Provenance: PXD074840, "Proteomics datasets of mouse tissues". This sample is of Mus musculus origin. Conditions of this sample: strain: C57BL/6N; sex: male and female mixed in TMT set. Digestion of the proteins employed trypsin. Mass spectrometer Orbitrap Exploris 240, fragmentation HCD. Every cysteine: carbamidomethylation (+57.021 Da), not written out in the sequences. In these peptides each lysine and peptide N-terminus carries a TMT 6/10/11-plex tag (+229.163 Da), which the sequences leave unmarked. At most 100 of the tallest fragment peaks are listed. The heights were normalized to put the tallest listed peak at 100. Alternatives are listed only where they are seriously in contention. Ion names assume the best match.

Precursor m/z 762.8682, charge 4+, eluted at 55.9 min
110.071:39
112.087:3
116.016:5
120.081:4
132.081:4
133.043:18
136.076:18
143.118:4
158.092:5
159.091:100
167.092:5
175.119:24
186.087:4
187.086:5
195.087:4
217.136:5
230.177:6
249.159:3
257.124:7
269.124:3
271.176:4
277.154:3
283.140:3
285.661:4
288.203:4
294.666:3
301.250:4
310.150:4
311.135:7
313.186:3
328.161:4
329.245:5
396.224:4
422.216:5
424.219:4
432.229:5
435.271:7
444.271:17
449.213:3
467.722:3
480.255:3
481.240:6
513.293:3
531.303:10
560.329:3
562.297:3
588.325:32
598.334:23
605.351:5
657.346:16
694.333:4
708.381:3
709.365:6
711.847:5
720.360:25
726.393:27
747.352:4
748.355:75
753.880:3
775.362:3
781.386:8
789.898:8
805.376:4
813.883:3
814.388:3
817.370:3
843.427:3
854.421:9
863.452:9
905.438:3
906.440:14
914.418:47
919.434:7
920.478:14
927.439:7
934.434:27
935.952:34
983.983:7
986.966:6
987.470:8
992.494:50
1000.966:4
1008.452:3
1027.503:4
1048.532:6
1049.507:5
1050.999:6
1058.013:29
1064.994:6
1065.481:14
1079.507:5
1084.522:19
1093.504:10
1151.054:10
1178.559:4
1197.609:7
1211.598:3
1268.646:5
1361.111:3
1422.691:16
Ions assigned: y1 +R (175.119); y2 +L (288.203); y3 +F (435.271); y4 +Y (598.334); y5 +Q (726.393); y6 +H (863.452); y6 2+ (432.229); y7 +G (920.478); y8 +Q (1048.532); y9 +Y (1211.598); y11 +PN (1422.691); y11 2+ (711.847); y12 2+ +R (789.898); y13 2+ +E (854.421); y14 2+ +Y (935.952); y15 2+ +L (992.494); y16 2+ +M (1058.013); y17 2+ +W (1151.054); b3 +VDS (531.303); b4 +G (588.325); b5 +C (748.355); b6 +W (934.434); b8 +ML (1178.559); b11 2+ +YER (813.883); b13 2+ +PN (919.434); b14 2+ +Y (1000.966); b15 2+ +Q (1064.994); b16 2+ +G (1093.504); y1-NH3 (158.092); y2-NH3 (271.176); y5-NH3 (709.365); y12-NH3 2+ (781.386); y14-NH3 2+ (927.439); y15-NH3 2+ (983.983); y16-NH3 2+ (1049.507); b3-H2O (513.293); b11-NH3 2+ (805.376); a6 (906.440); int(GH-CO) (167.092); int(QG) (186.087); int(GH) (195.087); int(LY-CO) (249.159); int(LY) (277.154); int(YER) (449.213); int(LYER) (562.297); immonium H (110.071); immonium R-NH3 (112.087); immonium F (120.081); immonium C(cam) (133.043); immonium Y (136.076); immonium W (159.091); b11 2+ iso1 (814.388)
Putative peptide: VDSGCWMLYERPNYQGHQYFLR 99%
PTMs: only the fixed ones
Calculated mass: 3047.4374 Da
Share of listed intensity explained: 70%
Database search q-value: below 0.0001
Measured neutral mass: 3047.444 Da
Residues whose order the peaks leave open: V1-S3, P12-N13